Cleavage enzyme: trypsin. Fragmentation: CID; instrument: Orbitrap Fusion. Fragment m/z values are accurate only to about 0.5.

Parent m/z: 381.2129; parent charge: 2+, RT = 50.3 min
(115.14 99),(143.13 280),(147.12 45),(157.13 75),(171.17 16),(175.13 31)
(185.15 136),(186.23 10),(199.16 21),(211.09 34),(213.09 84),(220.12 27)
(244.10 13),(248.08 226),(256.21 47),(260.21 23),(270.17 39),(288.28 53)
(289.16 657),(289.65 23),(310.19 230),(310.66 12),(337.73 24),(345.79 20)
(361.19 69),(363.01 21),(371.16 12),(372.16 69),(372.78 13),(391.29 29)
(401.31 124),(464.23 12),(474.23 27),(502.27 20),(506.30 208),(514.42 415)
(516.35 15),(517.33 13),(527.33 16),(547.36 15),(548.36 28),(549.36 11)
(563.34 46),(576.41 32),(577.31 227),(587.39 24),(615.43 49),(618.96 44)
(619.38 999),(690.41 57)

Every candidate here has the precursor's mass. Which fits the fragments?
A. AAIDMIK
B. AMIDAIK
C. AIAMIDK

Best fit: A
Count of matched b and y ions: 13 for A, 6 for B and 9 for C.

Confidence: almost certain, 99%
Identified fragments:
619.38 → y5
143.13 → b2
310.19 → y5 2+
506.30 → y4
115.14 → a2
690.41 → y6
615.43 → b6
256.21 → b3
147.12 → y1
391.29 → y3
474.23 → a5
587.39 → a6
260.21 → y2
502.27 → b5